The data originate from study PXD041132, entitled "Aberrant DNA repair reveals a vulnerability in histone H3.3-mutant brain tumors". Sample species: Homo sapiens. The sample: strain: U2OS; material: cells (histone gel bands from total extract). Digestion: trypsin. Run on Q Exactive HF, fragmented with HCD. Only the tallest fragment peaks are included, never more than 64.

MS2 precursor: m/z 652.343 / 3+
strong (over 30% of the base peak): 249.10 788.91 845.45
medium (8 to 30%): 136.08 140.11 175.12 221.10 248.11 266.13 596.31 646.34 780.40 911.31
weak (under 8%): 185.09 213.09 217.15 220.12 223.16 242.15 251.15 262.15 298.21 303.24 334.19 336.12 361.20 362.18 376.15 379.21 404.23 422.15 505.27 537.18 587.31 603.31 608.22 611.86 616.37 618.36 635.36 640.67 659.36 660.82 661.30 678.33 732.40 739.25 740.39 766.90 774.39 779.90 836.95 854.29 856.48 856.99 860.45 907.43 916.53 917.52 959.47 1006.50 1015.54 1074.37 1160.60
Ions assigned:
mz,ion
175.12,y1
404.23,y4
505.27,y5
618.36,y6
732.40,y7
916.53,y8
1160.60,y10
740.39,y12++
788.91,y13++
845.45,y14++
266.13,b2
379.21,b3
779.90,y13-H2O++
780.40,y13-NH3++
836.95,y14-NH3++
248.11,b2-H2O
249.10,b2-NH3
361.20,b3-H2O
362.18,b3-NH3
603.31,b9-H2O++
660.82,b10-NH3++
646.34,p-H2O+++
223.16,int(HI-CO)
251.15,int(HI)
136.08,immonium Y
Rank 1: QHIPYREDK(prop)NLTGTAR
Conf.: 0.90
Could also be: nothing close
Theoretical neutral mass: 1954.0021 Da; Intensity explained: 68%; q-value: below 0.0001; From protein: Casein kinase I isoform alpha (CSNK1A1, P48729); Position in protein: 171-186